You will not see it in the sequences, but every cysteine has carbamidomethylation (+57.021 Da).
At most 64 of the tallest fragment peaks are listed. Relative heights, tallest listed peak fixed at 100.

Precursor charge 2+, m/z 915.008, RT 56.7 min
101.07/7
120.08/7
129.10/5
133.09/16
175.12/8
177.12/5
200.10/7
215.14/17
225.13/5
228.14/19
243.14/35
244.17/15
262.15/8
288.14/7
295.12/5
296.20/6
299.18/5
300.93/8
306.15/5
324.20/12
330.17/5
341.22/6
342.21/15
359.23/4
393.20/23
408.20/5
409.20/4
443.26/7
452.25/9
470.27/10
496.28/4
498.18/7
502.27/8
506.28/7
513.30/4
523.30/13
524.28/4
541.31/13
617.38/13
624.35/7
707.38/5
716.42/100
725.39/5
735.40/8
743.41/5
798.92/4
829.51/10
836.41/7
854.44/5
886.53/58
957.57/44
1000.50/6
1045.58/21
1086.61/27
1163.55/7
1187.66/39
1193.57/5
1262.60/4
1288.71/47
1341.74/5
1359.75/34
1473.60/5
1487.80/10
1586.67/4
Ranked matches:
1. ELVQATTEAGIPLIMSR, 0.99
Bond coverage: 14 of 16
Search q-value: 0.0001
Protein match: HPr kinase/phosphorylase (hprK, A0AAW8RBD6)
Position in protein: 98-114
Taxon: Carnobacterium divergens
Interpreted peaks: 175.12 (y1), 262.15 (y2), 393.20 (y3), 506.28 (y4), 716.42 (y6), 829.51 (y7), 886.53 (y8), 957.57 (y9), 1086.61 (y10), 1187.66 (y11), 1288.71 (y12), 1359.75 (y13), 1487.80 (y14), 243.14 (b2), 342.21 (b3), 470.27 (b4), 541.31 (b5), 743.41 (b7), 1000.50 (b10), 1341.74 (y13-H2O), 735.40 (y14-H2O++), 225.13 (b2-H2O), 324.20 (b3-H2O), 452.25 (b4-H2O), 523.30 (b5-H2O), 524.28 (b5-NH3), 624.35 (b6-H2O), 725.39 (b7-H2O), 854.44 (b8-H2O), 215.14 (a2), 200.10 (int QA), 228.14 (int VQ), 299.18 (int VQA), 341.22 (int LVQ), 101.07 (imm Q)

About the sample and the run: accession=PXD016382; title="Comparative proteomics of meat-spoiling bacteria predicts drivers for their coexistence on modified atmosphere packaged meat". Conditions of this sample: material: bacterial cells; medium: meat simulation medium; time: exponential growth phase. The protease used was trypsin. The fragmentation method was HCD, and the measurements were made on Q Exactive HF-X.